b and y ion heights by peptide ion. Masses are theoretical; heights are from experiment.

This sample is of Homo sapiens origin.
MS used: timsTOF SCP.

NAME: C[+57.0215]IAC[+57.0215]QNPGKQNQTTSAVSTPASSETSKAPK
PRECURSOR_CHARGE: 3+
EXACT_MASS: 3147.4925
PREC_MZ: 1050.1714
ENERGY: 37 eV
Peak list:
244.166;571 [y2]
274.122;666 [b2]
443.298;547 [y4]
505.190;654 [b4]
530.330;761 [y5]
631.377;820 [y6]
700.314;963 [b12 2+]
747.291;476 [b6]
801.362;488 [b14 2+]
929.930;131 [b17 2+]
934.484;999 [y9]
1102.574;606 [y11]
//

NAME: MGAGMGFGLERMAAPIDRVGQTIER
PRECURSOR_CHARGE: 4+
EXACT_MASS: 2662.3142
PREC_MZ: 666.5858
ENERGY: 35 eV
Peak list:
260.106;438 [b3]
304.162;522 [y2]
317.128;507 [b4]
417.246;215 [y3]
448.168;407 [b5]
479.775;999 [y8 2+]
505.190;200 [b6]
518.293;69 [y4]
537.289;430 [y9 2+]
593.831;438 [y10 2+]
642.357;730 [y11 2+]
646.352;315 [y5]
677.875;484 [y12 2+]
703.373;323 [y6]
713.394;522 [y13 2+]
739.341;192 [b15 2+]
778.914;484 [y14 2+]
802.442;192 [y7]
921.486;92 [y16 2+]
951.406;476 [b10]
1107.507;315 [b11]
//

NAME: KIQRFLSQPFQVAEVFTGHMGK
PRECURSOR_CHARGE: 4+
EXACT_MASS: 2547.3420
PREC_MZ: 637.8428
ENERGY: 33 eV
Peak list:
242.186;547 [b2]
335.175;839 [y3]
370.245;379 [b3]
393.753;496 [b6 2+]
472.234;255 [y4]
501.298;671 [b8 2+]
526.346;211 [b4]
529.255;467 [y5]
538.763;379 [y10 2+]
549.825;627 [b9 2+]
623.359;999 [b10 2+]
630.303;744 [y6]
652.327;204 [y12 2+]
687.388;372 [b11 2+]
725.861;277 [y13 2+]
736.922;561 [b12 2+]
772.441;737 [b13 2+]
777.371;751 [y7]
786.498;153 [b6]
836.962;503 [b14 2+]
873.531;350 [b7]
876.440;408 [y8]
886.496;722 [b15 2+]
1001.589;248 [b8]
1005.482;314 [y9]
1076.519;445 [y10]
//

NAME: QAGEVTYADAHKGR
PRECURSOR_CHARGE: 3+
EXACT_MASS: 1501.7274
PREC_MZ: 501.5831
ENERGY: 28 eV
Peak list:
232.140;435 [y2]
249.151;316 [y4 2+]
284.669;251 [y5 2+]
360.235;428 [y3]
377.701;305 [y7 2+]
386.167;244 [b4]
459.233;855 [y8 2+]
497.294;385 [y4]
509.757;633 [y9 2+]
559.291;557 [y10 2+]
568.331;510 [y5]
586.283;86 [b6]
623.812;280 [y11 2+]
652.323;359 [y12 2+]
683.358;999 [y6]
754.395;349 [y7]
917.459;219 [y8]
1018.506;72 [y9]
//

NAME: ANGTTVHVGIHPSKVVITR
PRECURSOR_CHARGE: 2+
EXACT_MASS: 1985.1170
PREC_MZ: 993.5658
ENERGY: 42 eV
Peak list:
276.167;999 [y2]
587.388;415 [y5]
681.331;867 [b7]
780.400;415 [b8]
950.505;170 [b10]
1206.732;415 [y11]
//

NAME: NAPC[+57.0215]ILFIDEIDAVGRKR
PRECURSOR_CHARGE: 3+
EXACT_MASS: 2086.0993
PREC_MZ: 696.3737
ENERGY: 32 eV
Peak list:
283.140;345 [b3]
303.214;453 [y2]
343.725;597 [y6 2+]
401.238;999 [y7 2+]
443.171;381 [b4]
459.315;295 [y3]
516.336;259 [y4]
522.301;467 [y9 2+]
579.815;654 [y10 2+]
636.357;532 [y11 2+]
669.339;453 [b6]
686.442;374 [y6]
709.891;639 [y12 2+]
766.433;733 [y13 2+]
801.469;65 [y7]
822.975;395 [y14 2+]
902.991;316 [y15 2+]
951.517;273 [y16 2+]
1043.596;395 [y9]
//

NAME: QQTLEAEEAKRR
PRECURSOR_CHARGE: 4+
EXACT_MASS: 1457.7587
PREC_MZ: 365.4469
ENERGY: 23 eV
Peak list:
257.124;308 [b2]
265.680;308 [y4 2+]
330.201;570 [y5 2+]
358.172;458 [b3]
394.722;388 [y6 2+]
430.241;999 [y7 2+]
471.256;252 [b4]
494.762;336 [y8 2+]
530.352;383 [y4]
551.304;229 [y9 2+]
659.395;257 [y5]
//

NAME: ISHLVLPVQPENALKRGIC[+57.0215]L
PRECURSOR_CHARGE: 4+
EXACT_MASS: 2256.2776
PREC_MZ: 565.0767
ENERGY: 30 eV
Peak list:
201.123;268 [b2]
292.133;440 [y2]
332.213;595 [b6 2+]
338.182;642 [b3]
380.739;518 [b7 2+]
430.274;208 [b8 2+]
451.266;511 [b4]
522.803;452 [y9 2+]
550.335;428 [b5]
587.324;327 [y10 2+]
618.339;357 [y5]
635.850;999 [y11 2+]
663.419;339 [b6]
699.880;577 [y12 2+]
699.891;523 [b13 2+]
746.434;125 [y6]
749.414;339 [y13 2+]
760.472;244 [b7]
859.518;166 [y7]
859.540;297 [b8]
930.555;309 [y8]
1063.599;54 [b19 2+]
1173.641;155 [y10]
//

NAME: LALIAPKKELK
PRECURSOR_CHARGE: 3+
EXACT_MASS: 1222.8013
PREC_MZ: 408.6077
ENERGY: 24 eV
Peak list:
371.745;759 [y6 2+]
389.239;619 [y3]
517.334;291 [y4]
520.347;948 [y9 2+]
539.355;594 [b10 2+]
555.866;999 [y10 2+]
645.429;759 [y5]
742.482;544 [y6]
813.519;746 [y7]
926.603;569 [y8]
//